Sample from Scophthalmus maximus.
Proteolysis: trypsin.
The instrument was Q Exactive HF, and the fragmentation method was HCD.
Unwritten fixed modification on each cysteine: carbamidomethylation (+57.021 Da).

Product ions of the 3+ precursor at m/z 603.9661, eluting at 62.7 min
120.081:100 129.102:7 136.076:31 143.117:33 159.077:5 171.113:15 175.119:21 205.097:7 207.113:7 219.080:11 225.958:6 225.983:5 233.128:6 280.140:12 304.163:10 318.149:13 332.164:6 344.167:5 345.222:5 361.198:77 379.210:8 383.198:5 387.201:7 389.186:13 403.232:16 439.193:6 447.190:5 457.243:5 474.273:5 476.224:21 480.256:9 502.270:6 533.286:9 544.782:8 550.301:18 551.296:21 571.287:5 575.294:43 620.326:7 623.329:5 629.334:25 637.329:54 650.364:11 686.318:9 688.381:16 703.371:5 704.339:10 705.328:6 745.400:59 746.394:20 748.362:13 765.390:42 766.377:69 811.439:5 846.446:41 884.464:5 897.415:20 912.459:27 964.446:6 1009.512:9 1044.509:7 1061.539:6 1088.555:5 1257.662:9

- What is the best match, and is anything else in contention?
  GIM[+15.9949]ALDSPYTGIVDWR
Conf.: 99%
Also possible: -

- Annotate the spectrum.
  immonium Y 136.076
a2 143.117
internal-TG 159.077
b2 171.113
y1 175.119
internal-M[+15.9949]A 219.080
b3 318.149
internal-IM[+15.9949]A 332.164
y2 361.198
b4 389.186
internal-M[+15.9949]ALD 447.190
a5 474.273
y3 476.224
b5 502.270
y9-H2O++ 544.782
y4 575.294
b7-H2O 686.318
y5 688.381
y6 745.400
y7 846.446
b9 964.446
y8 1009.512
y9-H2O 1088.555

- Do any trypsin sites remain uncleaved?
  None were missed.

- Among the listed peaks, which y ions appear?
  y1, y2, y3, y4, y5, y6, y7 and y8.

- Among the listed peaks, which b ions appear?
  b2, b3, b4, b5 and b9.